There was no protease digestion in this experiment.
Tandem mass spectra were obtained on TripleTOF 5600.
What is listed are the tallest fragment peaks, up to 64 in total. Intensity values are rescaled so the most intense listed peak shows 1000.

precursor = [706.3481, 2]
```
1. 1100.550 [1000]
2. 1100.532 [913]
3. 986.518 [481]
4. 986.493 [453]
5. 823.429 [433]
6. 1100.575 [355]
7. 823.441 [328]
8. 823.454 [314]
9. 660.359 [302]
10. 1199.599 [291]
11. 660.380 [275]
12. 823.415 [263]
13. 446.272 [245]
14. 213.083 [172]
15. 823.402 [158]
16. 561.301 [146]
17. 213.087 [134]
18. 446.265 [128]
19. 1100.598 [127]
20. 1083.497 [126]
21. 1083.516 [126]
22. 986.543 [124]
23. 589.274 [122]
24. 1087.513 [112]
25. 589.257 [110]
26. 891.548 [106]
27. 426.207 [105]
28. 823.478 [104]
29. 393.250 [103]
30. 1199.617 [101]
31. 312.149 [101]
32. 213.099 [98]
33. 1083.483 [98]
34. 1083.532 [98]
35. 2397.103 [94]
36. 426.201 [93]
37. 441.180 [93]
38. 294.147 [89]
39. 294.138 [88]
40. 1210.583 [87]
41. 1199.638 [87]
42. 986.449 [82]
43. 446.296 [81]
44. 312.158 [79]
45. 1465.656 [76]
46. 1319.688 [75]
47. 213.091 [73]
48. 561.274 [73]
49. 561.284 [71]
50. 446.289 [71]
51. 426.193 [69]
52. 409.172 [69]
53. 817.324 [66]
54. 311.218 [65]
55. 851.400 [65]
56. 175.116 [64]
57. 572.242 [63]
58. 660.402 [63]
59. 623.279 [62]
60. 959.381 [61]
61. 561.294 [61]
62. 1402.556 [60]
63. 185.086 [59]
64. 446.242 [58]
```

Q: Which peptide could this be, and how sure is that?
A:
- DPVNYYVDTAVR	99%

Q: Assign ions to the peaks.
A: 175.116 y1 +R, 446.272 y4 +TAV, 561.301 y5 +D, 660.359 y6 +V, 823.429 y7 +Y, 986.493 y8 +Y, 1100.532 y9 +N, 1199.599 y10 +V, 213.087 b2 +DP, 312.158 b3 +V, 426.201 b4 +N, 589.257 b5 +Y, 851.400 b7 +YV, 1083.516 y9-NH3, 294.147 b3-H2O, 409.172 b4-NH3, 572.242 b5-NH3, 823.402 a7

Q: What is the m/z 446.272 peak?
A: The signal at m/z 446.272 corresponds to y4, namely the last 4 residues (TAVR), charge 1+.